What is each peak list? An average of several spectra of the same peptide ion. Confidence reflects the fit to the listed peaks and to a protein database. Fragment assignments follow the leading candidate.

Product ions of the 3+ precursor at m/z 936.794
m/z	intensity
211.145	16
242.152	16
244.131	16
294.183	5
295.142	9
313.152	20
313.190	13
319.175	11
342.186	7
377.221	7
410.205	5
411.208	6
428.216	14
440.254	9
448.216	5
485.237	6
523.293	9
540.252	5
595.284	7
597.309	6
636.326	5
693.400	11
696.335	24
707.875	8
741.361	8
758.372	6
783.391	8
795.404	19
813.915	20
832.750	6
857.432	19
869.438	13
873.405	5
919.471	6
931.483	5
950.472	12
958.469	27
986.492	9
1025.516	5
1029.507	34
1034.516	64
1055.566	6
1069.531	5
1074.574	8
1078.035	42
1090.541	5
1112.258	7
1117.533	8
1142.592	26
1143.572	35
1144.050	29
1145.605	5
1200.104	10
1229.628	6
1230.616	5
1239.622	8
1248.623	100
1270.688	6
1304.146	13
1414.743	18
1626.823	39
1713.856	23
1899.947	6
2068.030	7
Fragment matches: y3 +SGR 319.175; y4 +E 448.216; y5 +F 595.284; y6 +T 696.335; y7 +V 795.404; y8 +Y 958.469; y9 +A 1029.507; y10 +L 1142.592; y11 +K 1270.688; y13 +GS 1414.743; y13++ 707.875; y15 +PD 1626.823; y15++ 813.915; y16 +S 1713.856; y16++ 857.432; y17 +W 1899.947; y17++ 950.472; y19 +PA 2068.030; y19++ 1034.516; y20++ +S 1078.035; y22++ +LM 1200.104; y23++ +P 1248.623; y23+++ 832.750; b3 +SPQ 313.152; b4 +P 410.205; b5 +L 523.293; b7 +MS 741.361; y19-H2O++ 1025.516; y23-H2O++ 1239.622; y24-NH3++ 1304.146; b3-H2O 295.142; b6-H2O 636.326; internal PL 211.145; internal PLM 342.186; internal PDGSK 485.237; internal PLMSPA 597.309
Possible peptides:
#1 SPQPLMSPAWSPDGSKLAYVTFESGR: 99%
Formula: C126H190N32O39S; Calculated mass: 2807.3589 Da; Matched intensity: 70%; Bonds covered: 18 of 25; Species: Escherichia coli; Residues whose order the peaks leave open: S1-Q3, P8-A9, P12-D13, G14-S15, S24-R26

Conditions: The sample was taken from Escherichia coli. Method used for fragmentation: HCD.